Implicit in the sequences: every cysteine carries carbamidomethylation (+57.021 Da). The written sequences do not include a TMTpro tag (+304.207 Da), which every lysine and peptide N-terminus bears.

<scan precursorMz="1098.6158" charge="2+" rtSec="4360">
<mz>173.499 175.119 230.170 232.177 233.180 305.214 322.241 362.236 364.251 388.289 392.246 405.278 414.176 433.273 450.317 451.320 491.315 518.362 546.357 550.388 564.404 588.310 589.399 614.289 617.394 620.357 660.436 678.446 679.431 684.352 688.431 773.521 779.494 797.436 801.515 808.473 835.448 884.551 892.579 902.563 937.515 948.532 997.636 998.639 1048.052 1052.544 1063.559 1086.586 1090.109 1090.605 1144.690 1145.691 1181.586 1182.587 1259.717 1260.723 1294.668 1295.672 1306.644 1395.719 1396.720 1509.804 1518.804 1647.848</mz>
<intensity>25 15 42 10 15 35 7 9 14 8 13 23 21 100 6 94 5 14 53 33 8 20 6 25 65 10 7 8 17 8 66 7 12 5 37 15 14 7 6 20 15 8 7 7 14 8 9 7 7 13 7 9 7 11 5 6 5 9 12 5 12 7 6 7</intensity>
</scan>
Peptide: QLAALTLEDEEEVK [99%]
Modifications: only the fixed ones
Molecular formula: C84[13C]14H164N18[15N]4O33
Theoretical neutral mass: 2195.2182 Da
Mass error: -0.5 ppm
Explained intensity: 63%
Cleavages seen: 13 of 13
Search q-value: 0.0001
Species: Rattus norvegicus
Peak labels: cleaved tag = 305.214, a1 = 405.278, b1 = 433.273, y1 = 451.320, a2 = 518.362, b2 = 546.357, y2 = 550.388, a3 = 589.399, b3 = 617.394, a4 = 660.436, y3 = 679.431, b4 = 688.431, a5 = 773.521, b5 = 801.515, y4 = 808.473, b6-H2O = 884.551, b6 = 902.563, y5 = 937.515, b7-H2O = 997.636, b7-H2O isotope = 998.639, y6 = 1052.544, precursor-NH3^2 = 1090.109, precursor-NH3^2 isotope = 1090.605, b8 = 1144.690, b8 isotope = 1145.691, y7 = 1181.586, b9 = 1259.717, b9 isotope = 1260.723, y8 = 1294.668, y9 = 1395.719
Apparently also in the isolation window: SVETNIDQDITNLK, charge 2, m/z 1099.61; its peaks: b2 = 491.315, y2 = 564.404, b3 = 620.357, y3 = 678.446, y4 = 779.494, b5 = 835.448, y5 = 892.579, b6 = 948.532, b7 = 1063.559, b9 = 1306.644

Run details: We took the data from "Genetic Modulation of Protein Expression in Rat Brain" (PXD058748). Sample source (organism): Rattus norvegicus. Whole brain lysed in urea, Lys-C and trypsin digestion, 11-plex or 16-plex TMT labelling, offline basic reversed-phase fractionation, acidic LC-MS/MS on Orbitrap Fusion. Experimental condition: material: whole brain. Digested with trypsin. Which instrument and fragmentation? Orbitrap Fusion and HCD.